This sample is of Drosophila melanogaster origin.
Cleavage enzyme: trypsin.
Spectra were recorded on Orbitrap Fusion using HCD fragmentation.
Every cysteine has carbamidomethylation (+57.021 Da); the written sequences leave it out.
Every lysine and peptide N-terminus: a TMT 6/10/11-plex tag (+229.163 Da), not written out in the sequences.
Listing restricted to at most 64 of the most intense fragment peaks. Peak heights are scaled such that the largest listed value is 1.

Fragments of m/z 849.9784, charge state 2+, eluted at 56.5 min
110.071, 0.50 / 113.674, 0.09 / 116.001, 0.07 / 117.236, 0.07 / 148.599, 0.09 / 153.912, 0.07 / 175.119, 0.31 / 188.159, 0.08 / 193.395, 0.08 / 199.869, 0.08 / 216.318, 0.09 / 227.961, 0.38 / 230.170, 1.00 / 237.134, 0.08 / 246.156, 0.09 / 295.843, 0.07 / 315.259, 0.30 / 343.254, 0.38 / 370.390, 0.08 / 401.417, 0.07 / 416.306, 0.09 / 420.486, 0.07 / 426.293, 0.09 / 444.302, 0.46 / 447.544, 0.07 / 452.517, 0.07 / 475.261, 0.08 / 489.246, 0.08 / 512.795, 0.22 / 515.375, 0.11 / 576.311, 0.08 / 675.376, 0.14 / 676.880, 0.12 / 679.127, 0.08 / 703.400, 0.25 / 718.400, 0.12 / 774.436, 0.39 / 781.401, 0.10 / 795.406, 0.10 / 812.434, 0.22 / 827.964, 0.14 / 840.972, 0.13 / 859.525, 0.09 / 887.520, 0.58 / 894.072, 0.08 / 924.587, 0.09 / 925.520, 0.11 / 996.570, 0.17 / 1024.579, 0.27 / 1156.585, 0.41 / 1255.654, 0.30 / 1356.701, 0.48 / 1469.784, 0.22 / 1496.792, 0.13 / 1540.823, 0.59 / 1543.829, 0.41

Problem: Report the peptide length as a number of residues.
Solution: The peptide is 13 residues long.

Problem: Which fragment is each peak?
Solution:
- immonium H, 110.071
- y1, 175.119
- whole tag, 230.170
- int HV, 237.134
- y2, 246.156
- a1, 315.259
- b1, 343.254
- a2, 416.306
- b2-H2O, 426.293
- b2, 444.302
- y4, 475.261
- b7^2, 512.795
- a3, 515.375
- y5, 576.311
- y6, 675.376
- b10^2, 676.880
- b4, 703.400
- b11-H2O^2, 718.400
- b5, 774.436
- y7-NH3, 795.406
- y7, 812.434
- precursor-H2O^2, 840.972
- a6, 859.525
- b6, 887.520
- y8, 925.520
- b7, 1024.579
- y10, 1156.585
- y11, 1255.654
- y12, 1356.701

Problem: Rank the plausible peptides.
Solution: LTVCALHVTQTAR - 0.99